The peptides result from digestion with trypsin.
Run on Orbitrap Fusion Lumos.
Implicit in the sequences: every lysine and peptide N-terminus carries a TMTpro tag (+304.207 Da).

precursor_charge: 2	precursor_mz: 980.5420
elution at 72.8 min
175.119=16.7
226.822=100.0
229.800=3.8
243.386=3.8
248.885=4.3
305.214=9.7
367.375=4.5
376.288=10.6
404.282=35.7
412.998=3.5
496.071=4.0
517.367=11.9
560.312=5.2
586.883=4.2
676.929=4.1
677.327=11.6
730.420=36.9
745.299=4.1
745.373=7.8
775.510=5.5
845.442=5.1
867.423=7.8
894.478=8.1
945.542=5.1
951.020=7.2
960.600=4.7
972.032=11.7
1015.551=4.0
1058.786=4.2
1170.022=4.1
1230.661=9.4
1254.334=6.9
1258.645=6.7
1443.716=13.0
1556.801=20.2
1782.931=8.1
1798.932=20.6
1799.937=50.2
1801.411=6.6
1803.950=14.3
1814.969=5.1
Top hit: VIGQNEAVDAVSNAIR
Estimated confidence: 0.99
Modified residues: only the fixed ones
Molecular formula: C77[13C]7H143N23[15N]2O28
Calculated mass: 1959.0710 Da
Precursor error: -0.8 ppm
Matched intensity: 38%
Cleavages seen: 8 of 15
Measured neutral mass: 1959.069 Da
Residues whose order the peaks leave open: G3-Q4, N5-E6, A7-V8, A10-V11, S12-I15
Fragment annotation:
y7 730.420
b1 404.282
y15 1556.801
y1 175.119
y14 1443.716
b2 517.367
precursor-NH3(2+) 972.032
a1 376.288
cleaved tag 305.214
b9 1230.661
y12 1258.645
y5 560.312
y8 845.442
y10 1015.551